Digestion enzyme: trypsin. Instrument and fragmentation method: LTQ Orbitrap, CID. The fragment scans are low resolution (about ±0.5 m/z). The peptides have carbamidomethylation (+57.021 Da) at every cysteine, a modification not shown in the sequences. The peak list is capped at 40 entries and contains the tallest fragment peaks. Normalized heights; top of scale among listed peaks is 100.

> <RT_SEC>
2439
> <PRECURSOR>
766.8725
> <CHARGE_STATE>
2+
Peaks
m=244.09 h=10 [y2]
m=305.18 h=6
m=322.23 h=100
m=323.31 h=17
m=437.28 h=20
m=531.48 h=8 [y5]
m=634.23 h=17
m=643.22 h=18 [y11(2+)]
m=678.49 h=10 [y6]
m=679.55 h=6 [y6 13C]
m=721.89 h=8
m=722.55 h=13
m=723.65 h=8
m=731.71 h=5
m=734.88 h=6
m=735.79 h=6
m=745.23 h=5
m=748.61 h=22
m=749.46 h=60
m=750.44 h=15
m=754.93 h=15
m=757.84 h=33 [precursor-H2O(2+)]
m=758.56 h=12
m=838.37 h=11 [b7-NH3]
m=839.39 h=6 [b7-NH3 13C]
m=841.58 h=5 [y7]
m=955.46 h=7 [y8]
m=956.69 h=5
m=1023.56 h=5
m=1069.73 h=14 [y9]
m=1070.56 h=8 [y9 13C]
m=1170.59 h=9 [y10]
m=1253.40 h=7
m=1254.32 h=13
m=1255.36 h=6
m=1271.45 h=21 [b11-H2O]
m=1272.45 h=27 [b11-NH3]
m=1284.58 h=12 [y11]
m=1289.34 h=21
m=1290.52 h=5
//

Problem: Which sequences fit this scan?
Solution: FTNTNNYFTSVPK
Confidence: secure

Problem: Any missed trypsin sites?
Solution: There are none.

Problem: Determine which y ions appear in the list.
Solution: y2, y5, y6, y7, y8, y9, y10 and y11.

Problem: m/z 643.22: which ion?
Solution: Ion: y11(2+). m/z: 643.22. Corresponds to the last 11 residues (NTNNYFTSVPK), charge 2+.